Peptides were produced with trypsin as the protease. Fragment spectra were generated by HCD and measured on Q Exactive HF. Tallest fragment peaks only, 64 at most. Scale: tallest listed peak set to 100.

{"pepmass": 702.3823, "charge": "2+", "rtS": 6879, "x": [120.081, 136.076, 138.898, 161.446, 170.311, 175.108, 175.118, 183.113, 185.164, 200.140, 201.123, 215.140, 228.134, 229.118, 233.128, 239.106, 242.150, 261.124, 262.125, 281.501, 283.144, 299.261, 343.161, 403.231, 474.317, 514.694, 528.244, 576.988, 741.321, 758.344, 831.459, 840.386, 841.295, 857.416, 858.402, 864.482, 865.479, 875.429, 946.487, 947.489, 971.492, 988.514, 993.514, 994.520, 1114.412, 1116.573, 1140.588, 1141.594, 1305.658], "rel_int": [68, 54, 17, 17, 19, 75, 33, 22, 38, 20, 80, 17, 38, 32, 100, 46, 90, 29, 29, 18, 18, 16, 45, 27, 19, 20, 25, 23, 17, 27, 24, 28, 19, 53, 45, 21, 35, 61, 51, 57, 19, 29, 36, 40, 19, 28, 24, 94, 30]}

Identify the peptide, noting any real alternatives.
1) LNDGQFTVIQLVG, near certain, 99%

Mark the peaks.
- 120.08: imm F
- 175.11: y2
- 200.14: a2
- 228.13: b2
- 343.16: b3
- 528.24: b5
- 758.34: b7-18
- 857.42: b8-18
- 858.40: b8-17
- 875.43: b8
- 971.49: b9-17
- 988.51: b9
- 1116.57: b10

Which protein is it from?
Ephrin type-B receptor 3 (EPHB3, P54753), residues 725 to 737; number of other genes with the same peptide: 1.

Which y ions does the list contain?
y2.

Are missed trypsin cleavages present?
There are none.